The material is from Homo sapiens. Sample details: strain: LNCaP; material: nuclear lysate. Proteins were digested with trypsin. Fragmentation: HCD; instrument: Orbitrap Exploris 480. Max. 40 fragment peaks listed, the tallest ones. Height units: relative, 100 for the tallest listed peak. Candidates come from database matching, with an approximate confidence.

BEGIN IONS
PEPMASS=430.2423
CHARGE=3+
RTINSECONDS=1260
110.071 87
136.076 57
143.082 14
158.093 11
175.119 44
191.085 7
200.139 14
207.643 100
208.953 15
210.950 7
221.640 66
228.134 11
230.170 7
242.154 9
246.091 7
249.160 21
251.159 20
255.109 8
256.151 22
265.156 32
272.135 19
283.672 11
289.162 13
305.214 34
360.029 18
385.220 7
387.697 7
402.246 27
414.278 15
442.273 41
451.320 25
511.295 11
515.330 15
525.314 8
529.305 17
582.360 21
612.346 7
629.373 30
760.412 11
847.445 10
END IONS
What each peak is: Imm-H (110.071) | b1++ (221.640) | y1 (175.119) | b1 (442.273) | whole tag (305.214) | b2++ (265.156) | y5 (629.373) | y3 (402.246) | b2-H2O++ (256.151) | y2-NH3 (272.135) | b2 (529.305) | y4 (515.330) | a1 (414.278) | int(NI-CO) (200.139) | y2 (289.162) | int(NI) (228.134) | b2-H2O (511.295) | y1-NH3 (158.093) | y6 (760.412) | y7 (847.445) | int(MN) (246.091) | y3-NH3 (385.220) | y5-NH3 (612.346) | b4++ (387.697)
Possible peptides:
#1 (+304.21)-HSMNILNR - confident, 99%
PTMs: a TMTpro tag on the N-terminus
Molecular formula: C48[13C]7H94N16[15N]2O15S
Monoisotopic mass: 1287.7042 Da
Backbone bonds with an ion: 7 of 7
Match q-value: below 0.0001
Order not fixed by the main ion series: none